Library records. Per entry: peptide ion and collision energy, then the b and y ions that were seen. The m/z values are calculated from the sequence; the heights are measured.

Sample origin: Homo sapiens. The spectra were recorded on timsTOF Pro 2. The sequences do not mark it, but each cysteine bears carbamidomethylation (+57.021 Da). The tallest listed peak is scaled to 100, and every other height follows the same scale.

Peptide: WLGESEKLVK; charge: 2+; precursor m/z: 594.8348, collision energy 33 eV
* 246.181=30% y2
* 300.171=33% b2
* 357.192=21% b3
* 359.265=23% y3
* 486.235=21% b4
* 487.360=32% y4
* 703.435=64% y6
* 830.404=18% b7
* 832.477=25% y7
* 889.499=100% y8
* 943.488=23% b8
* 1002.583=49% y9
* 1042.557=42% b9

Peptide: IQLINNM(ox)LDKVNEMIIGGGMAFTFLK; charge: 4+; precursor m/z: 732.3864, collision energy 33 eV
* 355.234=72% b3
* 508.313=70% y4
* 571.307=78% y11^2
* 655.381=73% y5
* 696.404=33% b6
* 726.419=66% y6
* 836.923=82% b14^2
* 914.480=62% y8
* 986.008=100% y18^2
* 1028.523=55% y10
* 1071.550=77% b9
* 1101.060=69% b20^2
* 1141.607=35% y11

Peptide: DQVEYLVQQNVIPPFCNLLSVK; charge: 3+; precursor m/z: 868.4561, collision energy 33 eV
* 244.093=13% b2
* 333.213=11% y3
* 343.161=7% b3
* 472.204=7% b4
* 587.818=100% y10^2
* 635.267=5% b5
* 644.360=8% y11^2
* 673.424=7% y6
* 748.351=14% b6
* 750.916=8% y13^2
* 814.945=8% y14^2
* 833.455=4% y7
* 847.420=10% b7
* 878.974=11% y15^2
* 928.509=4% y16^2
* 975.478=5% b8
* 980.523=5% y8
* 985.051=3% y17^2
* 1066.582=9% y18^2
* 1077.576=9% y9
* 1103.537=6% b9
* 1131.104=10% y19^2
* 1174.629=44% y10
* 1180.638=2% y20^2
* 1217.580=7% b10
* 1287.713=6% y11
* 1316.648=7% b11
* 1386.781=4% y12
* 1429.732=7% b12
* 1500.824=4% y13

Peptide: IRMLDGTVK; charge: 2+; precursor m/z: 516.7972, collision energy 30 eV
* 270.192=23% b2
* 404.250=33% y4
* 514.317=34% b4
* 519.277=36% y5
* 629.344=38% b5
* 686.365=35% b6
* 763.402=43% y7
* 787.413=100% b7
* 886.482=44% b8

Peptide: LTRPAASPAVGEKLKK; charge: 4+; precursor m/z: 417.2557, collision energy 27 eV
* 351.729=70% y6^2
* 388.292=27% y3
* 397.730=41% b8^2
* 401.263=100% y7^2
* 436.782=73% y8^2
* 485.308=73% y9^2
* 516.387=39% y4
* 539.330=31% b5
* 599.861=5% y12^2
* 610.367=21% b6
* 697.399=64% b7
* 702.451=72% y6
* 726.438=46% y14^2
* 801.519=48% y7
* 872.556=78% y8
* 969.609=29% y9
* 1021.579=35% b11

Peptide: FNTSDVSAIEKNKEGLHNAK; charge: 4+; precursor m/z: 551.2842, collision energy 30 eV
* 569.820=48% y10^2
* 634.341=58% y11^2
* 639.357=46% y6
* 690.883=60% y12^2
* 726.402=15% y13^2
* 768.400=51% y7
* 769.918=81% y14^2
* 782.386=68% b14^2
* 819.452=48% y15^2
* 876.966=100% y16^2
* 920.482=48% y17^2

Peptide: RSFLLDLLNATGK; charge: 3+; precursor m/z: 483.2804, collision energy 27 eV
* 305.182=48% y3
* 376.219=34% y4
* 391.209=39% b3
* 490.262=87% y5
* 504.293=50% b4
* 603.346=62% y6
* 617.377=71% b5
* 716.430=35% y7
* 732.404=100% b6
* 831.457=56% y8
* 845.488=46% b7
* 944.541=37% y9
* 958.572=38% b8

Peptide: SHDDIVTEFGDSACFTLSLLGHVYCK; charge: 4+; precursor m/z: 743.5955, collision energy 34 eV
* 285.141=51% y4^2
* 307.143=43% y2
* 384.680=74% b7^2
* 438.723=64% y7^2
* 455.152=49% b4
* 470.207=60% y3
* 522.735=82% b9^2
* 538.781=70% y9^2
* 551.246=64% b10^2
* 568.236=54% b5
* 569.275=14% y4
* 595.324=63% y10^2
* 645.847=64% y11^2
* 652.276=46% b12^2
* 667.305=57% b6
* 706.334=28% y5
* 719.382=54% y12^2
* 763.356=26% y6
* 768.352=99% b7
* 799.397=43% y13^2
* 834.915=65% y14^2
* 876.440=32% y7
* 878.431=40% y15^2
* 897.395=35% b8
* 935.945=34% y16^2
* 964.456=100% y17^2
* 989.524=33% y8
* 1037.990=75% y18^2
* 1044.463=39% b9
* 1076.556=26% y9
* 1101.485=5% b10
* 1102.511=43% y19^2
* 1153.035=62% y20^2
* 1189.640=53% y10
* 1290.688=28% y11
* 1437.756=25% y12